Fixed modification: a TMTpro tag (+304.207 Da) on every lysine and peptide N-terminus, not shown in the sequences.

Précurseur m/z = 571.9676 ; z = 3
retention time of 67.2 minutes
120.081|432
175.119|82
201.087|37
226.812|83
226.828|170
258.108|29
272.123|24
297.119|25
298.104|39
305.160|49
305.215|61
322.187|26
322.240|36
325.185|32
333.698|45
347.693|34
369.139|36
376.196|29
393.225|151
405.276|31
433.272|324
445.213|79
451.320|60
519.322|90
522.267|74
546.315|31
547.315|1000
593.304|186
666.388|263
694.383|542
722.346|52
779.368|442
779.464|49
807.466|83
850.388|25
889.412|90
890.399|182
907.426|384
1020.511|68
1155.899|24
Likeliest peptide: QNFIQGEAEAFR - 99%
Modifications: only the fixed ones
Precursor error: +0.2 ppm
Explained intensity: 87%
Backbone bonds with an ion: 11 of 11
Source protein: Chemotaxis protein (mcp, Q6MIA9)
Organism: Bdellovibrio bacteriovorus
Order taken from the database: none
Peak assignments: immonium F at 120.081, y1 at 175.119, int(EA) at 201.087, int(GEA) at 258.108, int(AEA) at 272.123, y2-NH3 at 305.160, tag ion at 305.215, y2 at 322.187, y3-NH3 at 376.196, y3 at 393.225, a1 at 405.276, b1 at 433.272, y8-H2O^2+ at 445.213, a2 at 519.322, y4 at 522.267, b2 at 547.315, y5 at 593.304, a3 at 666.388, b3 at 694.383, y6 at 722.346, y7 at 779.368, b4 at 807.466, y8-H2O at 889.412, y8-NH3 at 890.399, y8 at 907.426, y9 at 1020.511

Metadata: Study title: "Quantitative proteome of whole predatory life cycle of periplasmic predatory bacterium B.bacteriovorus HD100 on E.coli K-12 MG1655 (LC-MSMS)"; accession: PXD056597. Species sampled: Bdellovibrio bacteriovorus HD100. Sample conditions: strain: HD100 and K-12 MG1655; material: cell pellet; genotype: wild type; medium: Ca/HEPES buffer. The digest was prepared with trypsin. Note that the instrument was Orbitrap Fusion Lumos.